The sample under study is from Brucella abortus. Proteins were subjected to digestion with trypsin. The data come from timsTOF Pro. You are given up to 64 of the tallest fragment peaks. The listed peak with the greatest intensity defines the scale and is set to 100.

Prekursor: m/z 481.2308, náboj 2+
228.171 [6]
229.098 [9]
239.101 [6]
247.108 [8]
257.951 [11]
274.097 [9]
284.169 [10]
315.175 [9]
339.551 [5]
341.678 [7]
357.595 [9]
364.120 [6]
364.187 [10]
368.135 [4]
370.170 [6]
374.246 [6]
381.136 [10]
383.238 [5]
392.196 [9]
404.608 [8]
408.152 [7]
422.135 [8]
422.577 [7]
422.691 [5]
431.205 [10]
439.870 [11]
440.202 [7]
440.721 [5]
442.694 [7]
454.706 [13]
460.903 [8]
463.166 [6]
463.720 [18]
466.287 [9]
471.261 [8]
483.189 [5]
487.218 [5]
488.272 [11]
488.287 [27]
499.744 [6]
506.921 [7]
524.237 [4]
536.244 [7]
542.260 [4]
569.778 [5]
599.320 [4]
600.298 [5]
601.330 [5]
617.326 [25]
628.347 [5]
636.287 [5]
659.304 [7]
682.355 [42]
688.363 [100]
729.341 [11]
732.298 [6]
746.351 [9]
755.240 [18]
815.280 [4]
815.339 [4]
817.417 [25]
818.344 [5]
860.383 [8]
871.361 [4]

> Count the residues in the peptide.
10 residues in total.

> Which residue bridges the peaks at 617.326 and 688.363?
Subtraction gives 71.037, which matches the residue mass of alanine (A) (71.037).

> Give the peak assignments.
y4 = 374.246 | y5 +N = 488.287 | y6 +E = 617.326 | y7 +A = 688.363 | y8 +E = 817.417 | b9 = 815.339 | y2-18 = 228.171 | y5-17 = 471.261 | y6-18 = 599.320 | y6-17 = 600.298

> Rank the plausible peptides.
- GSEAENGAVK | 0.99

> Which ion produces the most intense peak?
The signal at m/z 688.363 corresponds to y7, namely the last 7 residues (AENGAVK), charge 1+.

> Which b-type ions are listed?
b9.

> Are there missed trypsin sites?
No missed cleavages.

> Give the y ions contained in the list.
y4, y5, y6, y7 and y8.